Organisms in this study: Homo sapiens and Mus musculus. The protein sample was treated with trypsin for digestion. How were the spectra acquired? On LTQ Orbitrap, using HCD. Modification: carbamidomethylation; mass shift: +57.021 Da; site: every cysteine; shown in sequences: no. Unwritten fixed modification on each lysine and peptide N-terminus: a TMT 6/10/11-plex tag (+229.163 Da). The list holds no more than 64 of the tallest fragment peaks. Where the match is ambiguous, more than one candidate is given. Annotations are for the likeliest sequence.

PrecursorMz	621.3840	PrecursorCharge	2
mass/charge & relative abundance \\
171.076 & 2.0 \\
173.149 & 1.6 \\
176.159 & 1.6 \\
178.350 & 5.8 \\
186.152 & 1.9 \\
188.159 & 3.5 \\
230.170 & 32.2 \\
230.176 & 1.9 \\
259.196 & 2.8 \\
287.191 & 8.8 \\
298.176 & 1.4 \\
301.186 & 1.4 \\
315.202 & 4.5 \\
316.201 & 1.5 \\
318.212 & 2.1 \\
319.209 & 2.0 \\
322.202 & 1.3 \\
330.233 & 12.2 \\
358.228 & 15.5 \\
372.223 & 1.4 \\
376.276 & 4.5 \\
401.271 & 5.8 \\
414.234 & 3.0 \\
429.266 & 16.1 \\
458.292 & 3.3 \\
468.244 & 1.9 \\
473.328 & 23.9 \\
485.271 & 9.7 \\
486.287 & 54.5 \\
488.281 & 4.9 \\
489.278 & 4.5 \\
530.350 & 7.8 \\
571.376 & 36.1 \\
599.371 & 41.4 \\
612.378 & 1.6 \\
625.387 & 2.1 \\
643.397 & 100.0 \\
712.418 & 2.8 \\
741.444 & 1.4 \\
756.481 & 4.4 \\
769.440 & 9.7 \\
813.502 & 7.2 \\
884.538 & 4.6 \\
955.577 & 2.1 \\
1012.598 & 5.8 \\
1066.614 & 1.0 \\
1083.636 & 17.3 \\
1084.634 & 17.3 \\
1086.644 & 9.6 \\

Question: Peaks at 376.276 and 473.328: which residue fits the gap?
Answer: Spacing 97.052 -> proline (P), residue mass 97.053.

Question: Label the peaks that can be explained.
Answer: 376.276: y1 +K | 473.328: y2 +P | 530.350: y3 +G | 316.201: y4++ +T | 884.538: y7 +PGV | 955.577: y8 +A | 287.191: b1 +G | 358.228: b2 +A | 712.418: b6 | 769.440: b7 +G | 259.196: a1 | 330.233: a2 | 741.444: a7 | 612.378: p-H2O++ | 230.170: cleaved tag

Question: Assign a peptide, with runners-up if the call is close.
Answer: GAPGVTGPK
Match probability: 0.98
Not ruled out: none in contention

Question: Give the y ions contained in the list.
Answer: y1, y2, y3, y4, y7 and y8.

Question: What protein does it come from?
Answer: Collagen alpha-2(IV) chain (COL4A2, P08572, Homo sapiens), residues 94 to 102.